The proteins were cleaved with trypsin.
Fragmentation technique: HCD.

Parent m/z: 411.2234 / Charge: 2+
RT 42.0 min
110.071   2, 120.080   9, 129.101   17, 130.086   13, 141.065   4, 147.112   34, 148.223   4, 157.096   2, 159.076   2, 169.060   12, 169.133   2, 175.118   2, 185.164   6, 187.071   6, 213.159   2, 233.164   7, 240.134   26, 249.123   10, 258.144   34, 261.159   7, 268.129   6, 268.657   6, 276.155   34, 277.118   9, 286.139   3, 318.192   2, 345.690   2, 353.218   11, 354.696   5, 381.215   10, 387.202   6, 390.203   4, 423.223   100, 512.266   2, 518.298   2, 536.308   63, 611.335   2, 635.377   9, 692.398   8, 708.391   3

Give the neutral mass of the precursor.
Taking the proton mass 1.00728 off the m/z and then multiplying by 2 gives 820.432 Da.

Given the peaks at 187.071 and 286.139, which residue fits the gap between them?
The step is 99.068; valine (V) has residue mass 99.068 and matches it.

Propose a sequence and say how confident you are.
EGVLFEK 99%

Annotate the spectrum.
y1 147.112 | y2 276.155 | y3 423.223 | y4 536.308 | y4^2 268.657 | y5 635.377 | y5^2 318.192 | y6 692.398 | b2 187.071 | b3 286.139 | y1-H2O 129.101 | y1-NH3 130.086 | y4-H2O 518.298 | b2-H2O 169.060 | b3-H2O 268.129 | b4-H2O 381.215 | a2 159.076 | a3 258.144 | int(GV) 157.096 | int(VL-CO) 185.164 | int(VL) 213.159 | int(LF-CO) 233.164 | int(FE-CO) 249.123 | int(LF) 261.159 | int(FE) 277.118 | int(LFE) 390.203 | Imm-F 120.080

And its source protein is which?
U6 snRNA-associated Sm-like protein LSm1 (LSM1, A0A2T0AH12, Rhodotorula toruloides), residues 123 to 129; the same sequence is also encoded elsewhere (other genes: 1).

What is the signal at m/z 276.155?
What appears at m/z 276.155 is y2, namely the last 2 residues (EK), charge 1+.